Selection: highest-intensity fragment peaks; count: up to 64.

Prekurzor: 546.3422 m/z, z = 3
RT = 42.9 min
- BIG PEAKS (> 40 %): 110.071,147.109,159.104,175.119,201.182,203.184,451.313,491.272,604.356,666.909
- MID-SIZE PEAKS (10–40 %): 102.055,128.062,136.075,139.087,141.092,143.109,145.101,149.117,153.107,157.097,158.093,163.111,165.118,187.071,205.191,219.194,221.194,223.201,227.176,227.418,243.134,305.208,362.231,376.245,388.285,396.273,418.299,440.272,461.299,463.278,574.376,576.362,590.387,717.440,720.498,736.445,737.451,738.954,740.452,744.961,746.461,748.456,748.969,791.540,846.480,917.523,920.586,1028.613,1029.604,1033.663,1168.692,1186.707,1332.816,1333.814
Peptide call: (itraq8)-GELLEAIK(itraq8)R (almost certain)
Modifications: an iTRAQ 8-plex tag on the N-terminus and an iTRAQ 8-plex tag on K8
Formula: C59[13C]14H129N19[15N]2O20
Error: -5.2 ppm
Share of listed intensity explained: 35%
Backbone bonds with an ion: 7 of 8
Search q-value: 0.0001
Neutral mass: 1636.005 Da
Stretches of unproven order: I7-K8
Identified fragments: 102.06 immonium E, 158.09 y1-NH3+, 175.12 y1+, 305.21 cleaved tag, 362.23 b1+, 396.27 y4++, 463.28 a2+, 491.27 b2+, 576.36 a3+, 590.39 y2-NH3+, 604.36 b3+, 717.44 b4+, 720.50 y3+, 791.54 y4+, 846.48 b5+, 917.52 b6+, 920.59 y5+, 1033.66 y6+

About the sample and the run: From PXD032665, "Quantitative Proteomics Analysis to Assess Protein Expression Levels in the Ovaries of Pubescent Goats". The sample analysed here came from Capra hircus. Peptides were produced with trypsin as the protease. Which instrument? Q Exactive HF.